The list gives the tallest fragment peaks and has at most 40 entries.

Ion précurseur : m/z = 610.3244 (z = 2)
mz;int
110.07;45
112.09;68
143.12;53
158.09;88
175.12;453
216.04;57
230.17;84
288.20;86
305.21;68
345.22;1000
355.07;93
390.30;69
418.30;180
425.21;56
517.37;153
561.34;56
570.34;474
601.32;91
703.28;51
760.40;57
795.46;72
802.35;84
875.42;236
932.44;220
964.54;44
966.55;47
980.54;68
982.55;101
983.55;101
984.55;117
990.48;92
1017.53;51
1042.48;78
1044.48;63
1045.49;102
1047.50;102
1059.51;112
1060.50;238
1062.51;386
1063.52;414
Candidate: [TMTpro]-LVY[Phospho]DGIR
Confidence: secure, 99%
PTMs: a TMTpro tag on the N-terminus and phosphorylation on Y3; Mass error: +0.7 ppm; Intensity explained: 50%; Cleavages seen: 6 of 6; Protein: Catenin alpha-1 (CTNNA1, P35221); Protein positions: 617-623; Protein's organism: Homo sapiens; Neutral mass: 1218.634 Da
Ion assignments: 345.22: y3, 175.12: y1, 875.42: b4, 932.44: b5, 418.30: b1, 517.37: b2, 601.32: precursor-H2O²⁺, 158.09: y1-NH3, 288.20: y2, 802.35: y6, 390.30: a1, 112.09: immonium R-NH3, 305.21: cleaved tag, 216.04: immonium Y(ph), 760.40: b3, 561.34: precursor-H3PO4²⁺, 703.28: y5

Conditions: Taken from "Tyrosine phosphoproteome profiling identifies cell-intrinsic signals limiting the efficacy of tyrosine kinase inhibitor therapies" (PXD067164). The specimen is from Homo sapiens. Sample conditions: material: cultured cancer cells; medium: RPMI-1640 with 10% FBS; extract: phosphotyrosine peptide immunoprecipitation then Fe-NTA enrichment. The enzyme used for digestion was trypsin. Fragment spectra were generated by HCD and measured on Orbitrap Exploris 480.